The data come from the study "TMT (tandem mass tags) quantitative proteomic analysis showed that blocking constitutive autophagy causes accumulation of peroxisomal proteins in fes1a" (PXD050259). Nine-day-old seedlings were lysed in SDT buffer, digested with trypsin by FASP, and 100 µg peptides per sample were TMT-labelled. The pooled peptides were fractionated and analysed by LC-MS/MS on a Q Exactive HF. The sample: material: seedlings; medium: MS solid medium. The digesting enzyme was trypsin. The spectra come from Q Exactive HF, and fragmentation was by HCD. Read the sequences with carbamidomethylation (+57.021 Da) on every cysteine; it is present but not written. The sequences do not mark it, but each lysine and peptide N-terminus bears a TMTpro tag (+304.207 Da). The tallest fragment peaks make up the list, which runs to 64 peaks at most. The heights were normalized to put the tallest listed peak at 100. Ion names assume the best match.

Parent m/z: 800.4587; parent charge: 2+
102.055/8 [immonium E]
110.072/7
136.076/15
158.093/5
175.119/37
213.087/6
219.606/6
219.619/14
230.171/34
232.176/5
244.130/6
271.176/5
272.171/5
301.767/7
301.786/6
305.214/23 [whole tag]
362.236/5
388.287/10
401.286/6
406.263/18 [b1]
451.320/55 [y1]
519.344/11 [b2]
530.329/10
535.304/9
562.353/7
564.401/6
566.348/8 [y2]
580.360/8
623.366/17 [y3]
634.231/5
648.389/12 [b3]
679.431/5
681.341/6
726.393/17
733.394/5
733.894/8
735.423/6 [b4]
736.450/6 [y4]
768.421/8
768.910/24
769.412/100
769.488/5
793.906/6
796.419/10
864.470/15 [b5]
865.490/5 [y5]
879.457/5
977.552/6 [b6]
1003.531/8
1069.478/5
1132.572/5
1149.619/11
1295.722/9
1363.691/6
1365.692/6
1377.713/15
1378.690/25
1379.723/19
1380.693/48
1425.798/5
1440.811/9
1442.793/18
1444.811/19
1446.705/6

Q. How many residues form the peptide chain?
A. Peptide length = 9 residues.

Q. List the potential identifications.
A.
1) TLESELGDK, near certain, 99%

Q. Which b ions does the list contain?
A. b1, b2, b3, b4, b5 and b6.

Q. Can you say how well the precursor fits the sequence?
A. Taking 800.4579 as the calculated m/z, the error equals +1.0 ppm.

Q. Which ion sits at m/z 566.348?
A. The peak at m/z 566.348 belongs to y2, i.e. the last 2 residues (DK), charge 1+.